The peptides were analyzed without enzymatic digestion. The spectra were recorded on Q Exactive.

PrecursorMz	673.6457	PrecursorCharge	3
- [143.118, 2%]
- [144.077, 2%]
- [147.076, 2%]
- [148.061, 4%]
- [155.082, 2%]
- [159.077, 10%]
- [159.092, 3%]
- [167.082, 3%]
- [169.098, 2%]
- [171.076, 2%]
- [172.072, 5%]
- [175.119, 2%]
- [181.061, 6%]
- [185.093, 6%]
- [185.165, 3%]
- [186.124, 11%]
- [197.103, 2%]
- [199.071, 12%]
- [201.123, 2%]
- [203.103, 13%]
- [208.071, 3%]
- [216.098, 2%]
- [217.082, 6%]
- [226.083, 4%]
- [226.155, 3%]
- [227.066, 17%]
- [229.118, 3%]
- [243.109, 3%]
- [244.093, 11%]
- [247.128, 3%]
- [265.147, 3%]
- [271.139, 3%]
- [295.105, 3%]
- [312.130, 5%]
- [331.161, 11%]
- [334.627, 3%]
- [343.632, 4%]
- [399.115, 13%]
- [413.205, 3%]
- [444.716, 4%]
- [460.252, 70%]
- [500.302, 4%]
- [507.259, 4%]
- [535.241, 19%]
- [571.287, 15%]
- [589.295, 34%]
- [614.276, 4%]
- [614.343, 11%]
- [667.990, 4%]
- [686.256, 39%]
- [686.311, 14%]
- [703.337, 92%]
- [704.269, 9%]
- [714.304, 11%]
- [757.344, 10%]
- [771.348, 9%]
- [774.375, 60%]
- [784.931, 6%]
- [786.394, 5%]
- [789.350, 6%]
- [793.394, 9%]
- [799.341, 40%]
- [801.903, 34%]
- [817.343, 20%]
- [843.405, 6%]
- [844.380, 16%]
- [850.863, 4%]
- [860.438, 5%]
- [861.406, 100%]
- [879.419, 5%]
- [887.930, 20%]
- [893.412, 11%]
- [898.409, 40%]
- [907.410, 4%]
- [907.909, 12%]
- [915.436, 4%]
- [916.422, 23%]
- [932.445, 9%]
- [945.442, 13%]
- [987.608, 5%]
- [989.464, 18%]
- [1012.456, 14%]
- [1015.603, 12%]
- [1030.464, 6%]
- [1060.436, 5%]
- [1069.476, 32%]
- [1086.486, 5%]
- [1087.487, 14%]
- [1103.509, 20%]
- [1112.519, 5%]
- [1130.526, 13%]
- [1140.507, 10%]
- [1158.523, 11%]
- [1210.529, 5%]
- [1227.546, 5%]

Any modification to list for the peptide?
No reportable modification.

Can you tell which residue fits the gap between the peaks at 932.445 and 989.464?
Delta = 57.019; match: glycine (G) (residue mass 57.021).

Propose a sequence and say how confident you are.
EDGDMRLVNGASANEGRVE
Chance of being right: 99%
Next best: -

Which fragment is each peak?
y8 = 861.41, y6 = 703.34, y4 = 460.25, y7 = 774.38, b7-H2O = 799.34, b8-H2O = 898.41, b6-H2O = 686.26, y15++ = 801.90, y5 = 589.30, b10-H2O = 1069.48, b8 = 916.42, y17++ = 887.93, y11 = 1103.51, b10-H2O++ = 535.24, y10 = 989.46, b2-H2O = 227.07, y8-NH3 = 844.38, y5-H2O = 571.29, b10 = 1087.49, y6-NH3 = 686.31, b9-H2O = 1012.46, b4-H2O = 399.12, y18++ = 945.44, a11 = 1130.53, NE internal = 244.09, b11 = 1158.52, AS internal = 159.08, b11-H2O = 1140.51, y7-NH3 = 757.34, y9 = 932.45, b6 = 704.27, y15-NH3++ = 793.39, a2 = 217.08, b9 = 1030.46, y8-H2O = 843.41, y17-NH3++ = 879.42, NG internal = 172.07, b12-H2O = 1227.55, y11-NH3 = 1086.49, y1 = 148.06, b12-H2O++ = 614.28, MRLV internal = 500.30, b6-H2O++ = 343.63, NE-H2O internal = 226.08, y2 = 247.13, VNG internal = 271.14, NGA internal = 243.11, y2-H2O = 229.12, GAS internal = 216.10, NG-CO internal = 144.08

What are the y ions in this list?
y1, y2, y4, y5, y6, y7, y8, y9, y10, y11, y15, y17 and y18.